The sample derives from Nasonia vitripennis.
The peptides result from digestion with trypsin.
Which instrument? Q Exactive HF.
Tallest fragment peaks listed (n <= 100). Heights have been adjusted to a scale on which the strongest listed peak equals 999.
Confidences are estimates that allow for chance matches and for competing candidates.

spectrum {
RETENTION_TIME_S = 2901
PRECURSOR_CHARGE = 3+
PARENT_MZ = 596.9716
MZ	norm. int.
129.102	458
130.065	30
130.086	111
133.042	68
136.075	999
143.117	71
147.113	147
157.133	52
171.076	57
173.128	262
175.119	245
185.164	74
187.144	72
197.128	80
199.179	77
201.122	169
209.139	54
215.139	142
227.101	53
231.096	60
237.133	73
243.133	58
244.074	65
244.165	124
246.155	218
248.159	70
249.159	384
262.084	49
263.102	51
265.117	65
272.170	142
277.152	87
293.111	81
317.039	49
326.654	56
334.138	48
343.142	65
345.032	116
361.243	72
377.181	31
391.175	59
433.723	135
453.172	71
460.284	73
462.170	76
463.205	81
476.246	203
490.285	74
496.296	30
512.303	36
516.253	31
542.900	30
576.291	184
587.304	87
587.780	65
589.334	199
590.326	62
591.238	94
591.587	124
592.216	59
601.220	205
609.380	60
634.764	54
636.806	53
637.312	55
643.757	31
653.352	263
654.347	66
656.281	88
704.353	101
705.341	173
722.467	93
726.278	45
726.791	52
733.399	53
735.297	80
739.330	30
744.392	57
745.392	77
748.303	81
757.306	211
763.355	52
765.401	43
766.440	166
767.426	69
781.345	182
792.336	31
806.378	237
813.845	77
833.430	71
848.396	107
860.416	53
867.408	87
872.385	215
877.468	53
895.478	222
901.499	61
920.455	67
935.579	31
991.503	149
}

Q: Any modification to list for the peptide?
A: No, there is none to report.

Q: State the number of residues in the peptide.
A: The peptide has 15 residues.

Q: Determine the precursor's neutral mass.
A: Computed: 1787.893 Da. Method: (m/z − 1.00728) × 3.

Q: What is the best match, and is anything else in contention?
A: HVKDGDEIEIYELTK (0.99)

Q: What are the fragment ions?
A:
y1+	147.113
y2+	248.159
y3+	361.243
y4+	490.285
y5+	653.352
y6+	766.440
y7+	895.478
b2+	237.133
b6++	326.654
b7+	781.345
b7++	391.175
y1-H2O+	129.102
y1-NH3+	130.086
y7-H2O+	877.468
a2+	209.139
immonium Y	136.075